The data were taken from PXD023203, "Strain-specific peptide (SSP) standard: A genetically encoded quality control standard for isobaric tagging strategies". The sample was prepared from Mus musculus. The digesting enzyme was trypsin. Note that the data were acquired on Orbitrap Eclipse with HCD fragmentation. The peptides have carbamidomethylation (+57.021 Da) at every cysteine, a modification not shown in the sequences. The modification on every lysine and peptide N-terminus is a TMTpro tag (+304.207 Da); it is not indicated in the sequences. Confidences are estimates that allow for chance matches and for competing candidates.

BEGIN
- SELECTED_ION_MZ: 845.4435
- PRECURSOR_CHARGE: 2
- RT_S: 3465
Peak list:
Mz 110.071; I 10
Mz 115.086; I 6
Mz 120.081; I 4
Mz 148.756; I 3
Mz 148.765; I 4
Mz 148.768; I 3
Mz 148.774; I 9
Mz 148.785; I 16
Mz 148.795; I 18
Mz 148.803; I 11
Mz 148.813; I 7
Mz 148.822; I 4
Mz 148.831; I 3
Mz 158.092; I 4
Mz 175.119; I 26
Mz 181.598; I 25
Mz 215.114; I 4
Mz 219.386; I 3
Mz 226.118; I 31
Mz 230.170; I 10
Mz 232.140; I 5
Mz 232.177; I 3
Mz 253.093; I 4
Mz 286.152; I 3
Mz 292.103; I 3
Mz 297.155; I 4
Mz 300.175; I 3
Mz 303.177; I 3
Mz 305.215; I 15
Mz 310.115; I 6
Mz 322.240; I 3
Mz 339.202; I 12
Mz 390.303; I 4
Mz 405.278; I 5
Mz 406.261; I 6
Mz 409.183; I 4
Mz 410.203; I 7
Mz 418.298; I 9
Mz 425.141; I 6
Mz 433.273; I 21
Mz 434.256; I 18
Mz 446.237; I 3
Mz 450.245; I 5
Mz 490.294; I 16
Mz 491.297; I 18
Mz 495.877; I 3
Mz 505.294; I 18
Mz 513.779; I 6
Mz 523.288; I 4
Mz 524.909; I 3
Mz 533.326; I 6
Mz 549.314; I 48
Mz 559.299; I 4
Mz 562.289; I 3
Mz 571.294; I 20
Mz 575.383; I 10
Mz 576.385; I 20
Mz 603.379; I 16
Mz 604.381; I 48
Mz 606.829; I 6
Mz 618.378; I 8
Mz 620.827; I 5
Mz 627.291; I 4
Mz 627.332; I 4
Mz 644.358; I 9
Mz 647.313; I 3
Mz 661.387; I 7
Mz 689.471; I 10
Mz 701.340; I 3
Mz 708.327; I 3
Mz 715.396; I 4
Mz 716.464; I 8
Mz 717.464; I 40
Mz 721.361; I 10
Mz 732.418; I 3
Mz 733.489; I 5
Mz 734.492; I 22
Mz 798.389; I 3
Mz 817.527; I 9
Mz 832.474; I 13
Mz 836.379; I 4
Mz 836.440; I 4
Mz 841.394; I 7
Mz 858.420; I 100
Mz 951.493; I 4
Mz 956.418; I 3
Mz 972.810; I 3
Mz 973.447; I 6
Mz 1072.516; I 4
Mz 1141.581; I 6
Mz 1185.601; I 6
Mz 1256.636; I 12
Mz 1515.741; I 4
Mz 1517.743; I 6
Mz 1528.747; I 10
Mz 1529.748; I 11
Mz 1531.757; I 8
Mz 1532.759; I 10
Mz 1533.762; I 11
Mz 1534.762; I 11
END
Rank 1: EALVDHGDVFAGR, probability 99%
Explained intensity: 40%
Bond coverage: 12 of 12
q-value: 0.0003
Protein's organism: Mus musculus
Identified fragments:
110.071: Imm-H
120.081: Imm-F
158.092: y1-NH3
175.119: y1
215.114: y2-NH3
232.140: y2
286.152: y3-NH3
303.177: y3
305.215: whole tag
310.115: internal DHG
406.261: a1
409.183: internal VDHG
425.141: internal DHGD
434.256: b1
450.245: y4
505.294: b2
513.779: b7++
549.314: y5
562.289: b8-H2O++
571.294: b8++
618.378: b3
620.827: b9++
647.313: y6-NH3
721.361: y7
832.474: b5
836.440: parent-H2O++
841.394: y8-NH3
858.420: y8
956.418: y9-NH3
973.447: y9
1072.516: y10
1141.581: b8
1185.601: y11
1256.636: y12